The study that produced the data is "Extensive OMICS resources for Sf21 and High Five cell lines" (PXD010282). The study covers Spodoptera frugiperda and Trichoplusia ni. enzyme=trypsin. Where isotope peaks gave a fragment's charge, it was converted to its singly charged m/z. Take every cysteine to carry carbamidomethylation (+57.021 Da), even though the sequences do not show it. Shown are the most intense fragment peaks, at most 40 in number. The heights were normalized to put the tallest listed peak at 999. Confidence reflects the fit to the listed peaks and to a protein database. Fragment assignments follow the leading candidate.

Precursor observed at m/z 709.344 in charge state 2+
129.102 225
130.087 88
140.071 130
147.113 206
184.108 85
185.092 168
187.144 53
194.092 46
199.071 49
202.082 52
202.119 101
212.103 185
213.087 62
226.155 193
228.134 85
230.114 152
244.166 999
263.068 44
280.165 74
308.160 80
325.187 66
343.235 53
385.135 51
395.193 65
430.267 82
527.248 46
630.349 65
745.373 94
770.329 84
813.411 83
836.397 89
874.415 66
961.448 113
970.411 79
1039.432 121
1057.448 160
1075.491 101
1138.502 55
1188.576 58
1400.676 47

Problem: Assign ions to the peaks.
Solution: y1 (147.113), y2 (244.166), y3 (343.235), y4 (430.267), y6 (630.349), y7 (745.373), y8 (874.415), y9 (961.448), y10 (1075.491), y11 (1188.576), b2 (230.114), y1-H2O (129.102), y1-NH3 (130.087), y2-H2O (226.155), b2-H2O (212.103), b2-NH3 (213.087), b3-H2O (325.187), b5-NH3 (527.248), b7-H2O (770.329), b9-H2O (970.411), b10-H2O (1057.448), a2 (202.119), internal NS (202.082), internal LN (228.134)

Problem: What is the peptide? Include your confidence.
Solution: QTLNSEDAESVPK
Confidence in the match: confident, 99%

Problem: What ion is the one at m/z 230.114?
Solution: The ion at m/z 230.114 is b2, corresponding to the first 2 residues (QT), charge 1+.

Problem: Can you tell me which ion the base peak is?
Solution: m/z 244.166 = y2; the last 2 residues (PK), charge 1+.

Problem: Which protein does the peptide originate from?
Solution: Trans-Golgi network integral membrane protein 1 (LOC118269721, A0A9R0EKV9, Spodoptera frugiperda), residues 258 to 270; the same sequence is also encoded elsewhere (other genes: 1).